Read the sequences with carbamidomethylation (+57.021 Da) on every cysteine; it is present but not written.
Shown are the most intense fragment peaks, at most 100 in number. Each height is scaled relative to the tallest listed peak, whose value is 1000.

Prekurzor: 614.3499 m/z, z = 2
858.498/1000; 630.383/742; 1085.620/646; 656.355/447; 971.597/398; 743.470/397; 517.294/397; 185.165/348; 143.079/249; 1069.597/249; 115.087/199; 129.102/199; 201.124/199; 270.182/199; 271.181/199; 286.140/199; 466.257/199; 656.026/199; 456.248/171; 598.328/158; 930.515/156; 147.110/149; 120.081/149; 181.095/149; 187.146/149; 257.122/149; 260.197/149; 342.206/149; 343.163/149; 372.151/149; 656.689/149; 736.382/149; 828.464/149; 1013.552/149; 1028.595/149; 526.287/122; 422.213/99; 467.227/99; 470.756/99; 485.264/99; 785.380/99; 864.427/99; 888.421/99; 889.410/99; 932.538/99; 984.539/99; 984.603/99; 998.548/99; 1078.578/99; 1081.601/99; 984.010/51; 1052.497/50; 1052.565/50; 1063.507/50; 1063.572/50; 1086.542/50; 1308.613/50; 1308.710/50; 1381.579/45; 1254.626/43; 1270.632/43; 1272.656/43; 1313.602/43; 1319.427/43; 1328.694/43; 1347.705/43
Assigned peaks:
ion	m/z
y1	147.110
y2	260.197
y4	517.294
y5	630.383
y6	743.470
y7	858.498
y9	1028.595
y10	1085.620
b2	143.079
b4	257.122
b7	598.328
b11	1081.601
y1-H2O	129.102
b6-H2O	467.227
b11-H2O	1063.572
a2	115.087
internal GLD	286.140
internal GGLD	343.163
First choice: AAGGLDLIEQIK
Match probability: 99%
Mods: none
Calculated monoisotopic mass: 1226.6871 Da
Precursor error: -1.5 ppm
Intensity explained: 46%
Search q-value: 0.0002

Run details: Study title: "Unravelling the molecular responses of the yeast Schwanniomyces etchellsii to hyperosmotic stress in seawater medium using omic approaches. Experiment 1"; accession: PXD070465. The sample: organism: Schwanniomyces etchellsii; strain: CECT 11406; material: yeast cells. Enzymatic digestion was performed using trypsin. Run on TripleTOF 6600+.